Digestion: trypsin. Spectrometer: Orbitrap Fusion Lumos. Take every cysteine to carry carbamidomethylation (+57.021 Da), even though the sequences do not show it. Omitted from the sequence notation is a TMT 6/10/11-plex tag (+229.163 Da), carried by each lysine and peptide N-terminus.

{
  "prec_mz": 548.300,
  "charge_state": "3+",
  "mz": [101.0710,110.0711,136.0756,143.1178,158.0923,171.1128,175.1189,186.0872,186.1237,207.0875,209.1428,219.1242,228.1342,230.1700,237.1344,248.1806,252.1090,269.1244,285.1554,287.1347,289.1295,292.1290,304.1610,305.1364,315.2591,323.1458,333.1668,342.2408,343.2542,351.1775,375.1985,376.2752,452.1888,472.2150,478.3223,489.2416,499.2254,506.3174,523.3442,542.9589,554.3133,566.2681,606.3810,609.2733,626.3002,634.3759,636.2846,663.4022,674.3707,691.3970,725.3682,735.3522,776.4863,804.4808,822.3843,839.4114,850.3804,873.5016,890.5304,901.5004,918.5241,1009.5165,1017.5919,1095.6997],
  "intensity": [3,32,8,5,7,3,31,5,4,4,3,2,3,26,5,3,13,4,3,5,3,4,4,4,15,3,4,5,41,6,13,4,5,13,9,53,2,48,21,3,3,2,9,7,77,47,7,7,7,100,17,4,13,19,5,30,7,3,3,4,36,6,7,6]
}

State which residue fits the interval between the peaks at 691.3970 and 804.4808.
gap=113.0838; residue=leucine or isoleucine (L/I); residue mass=113.0841

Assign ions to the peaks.
175.1189  y1+
304.1610  y2+
375.1985  y3+
489.2416  y4+
626.3002  y5+
725.3682  y6+
839.4114  y7+
1009.5165  y9+
343.2542  b1+
506.3174  b2+
634.3759  b3+
691.3970  b4+
804.4808  b5+
918.5241  b6+
1017.5919  b7+
158.0923  y1-NH3+
287.1347  y2-NH3+
472.2150  y4-NH3+
609.2733  y5-NH3+
822.3843  y7-NH3+
674.3707  b4-NH3+
901.5004  b6-NH3+
315.2591  a1+
478.3223  a2+
606.3810  a3+
663.4022  a4+
776.4863  a5+
890.5304  a6+
143.1178  int(GI-CO)
171.1128  int(GI)
186.0872  int(QG)
228.1342  int(IN)
237.1344  int(VH)
252.1090  int(HN)
285.1554  int(GIN)
292.1290  int(YQ)
323.1458  int(HNA)
351.1775  int(NVH)
452.1888  int(HNAE)
101.0710  imm Q
110.0711  imm H
136.0756  imm Y
230.1700  intact tag

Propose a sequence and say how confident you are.
LYQGINVHNAER
Probability correct: 99%

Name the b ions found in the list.
b1, b2, b3, b4, b5, b6 and b7.

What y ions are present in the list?
y1, y2, y3, y4, y5, y6, y7 and y9.